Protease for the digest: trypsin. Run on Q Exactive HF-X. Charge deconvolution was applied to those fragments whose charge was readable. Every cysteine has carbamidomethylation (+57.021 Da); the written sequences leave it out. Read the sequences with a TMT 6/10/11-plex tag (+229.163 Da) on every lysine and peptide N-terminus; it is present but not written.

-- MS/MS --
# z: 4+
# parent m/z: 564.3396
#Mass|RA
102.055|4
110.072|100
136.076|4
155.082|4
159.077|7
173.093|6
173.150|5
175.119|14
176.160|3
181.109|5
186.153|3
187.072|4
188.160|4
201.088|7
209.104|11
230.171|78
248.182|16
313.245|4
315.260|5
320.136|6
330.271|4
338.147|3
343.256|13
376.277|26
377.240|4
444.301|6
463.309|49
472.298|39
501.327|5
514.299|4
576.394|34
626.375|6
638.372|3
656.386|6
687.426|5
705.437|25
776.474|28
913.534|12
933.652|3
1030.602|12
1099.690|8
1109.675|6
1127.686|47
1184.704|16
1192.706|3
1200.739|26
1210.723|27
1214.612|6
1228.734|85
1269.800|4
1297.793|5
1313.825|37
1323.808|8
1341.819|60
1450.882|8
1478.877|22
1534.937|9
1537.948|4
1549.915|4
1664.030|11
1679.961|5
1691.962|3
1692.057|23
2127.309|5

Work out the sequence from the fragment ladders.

Neutral precursor mass: 2253.329 Da, from m/z 564.3396 at charge 4+.

Starting from water plus a proton (19.018), the y series reads from the C-terminus:
y1 376.277: +357.259 = K(+229.16)
y2 463.309: +87.032 = S
y3 576.394: +113.085 = L/I
y4 705.437: +129.043 = E
y5 776.474: +71.037 = A
y6 913.534: +137.060 = H
From the end of the y ladder to the whole peptide (MH+): 1340.80 = residues left unassigned

b series (read from the N-terminus; start 1.007, a proton):
b1 343.256: +342.249 = L/I with the terminal +229.16
b2 472.298: +129.042 = E
b4 656.386: +184.088 = a gap, perhaps P + S
b6 1127.686: +471.300 = a gap, perhaps K(+229.16) + N
b7 1228.734: +101.048 = T
b8 1341.819: +113.085 = L/I
b9 1478.877: +137.058 = H
b10 1549.915: +71.038 = A

Together the steps give LE[gap 184.088][gap 471.300]TLHAELSK, with each open stretch written as its mass. I and L are not distinguished.

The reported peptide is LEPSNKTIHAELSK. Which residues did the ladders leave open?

The gap of 184.088 is PS, calculated 184.085.
The gap of 471.300 is NK(tmt), calculated 471.301.
Calculated mass 2253.330 Da; observed 2253.329 Da.

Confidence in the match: 99%
What each peak is:
376.277  y1
463.309  y2
576.394  y3
705.437  y4
776.474  y5
913.534  y6
343.256  b1
472.298  b2
656.386  b4
1127.686  b6
1228.734  b7
1341.819  b8
1478.877  b9
1549.915  b10
687.426  y4-H2O
638.372  b4-H2O
1109.675  b6-H2O
1210.723  b7-H2O
1323.808  b8-H2O
315.260  a1
444.301  a2
1099.690  a6
1200.739  a7
1313.825  a8
1450.882  a9
173.093  int(AE-CO)
181.109  int(HA-CO)
201.088  int(AE)
209.104  int(HA)
320.136  int(HAE-H2O)
338.147  int(HAE)
102.055  E immonium
110.072  H immonium
230.171  cleaved tag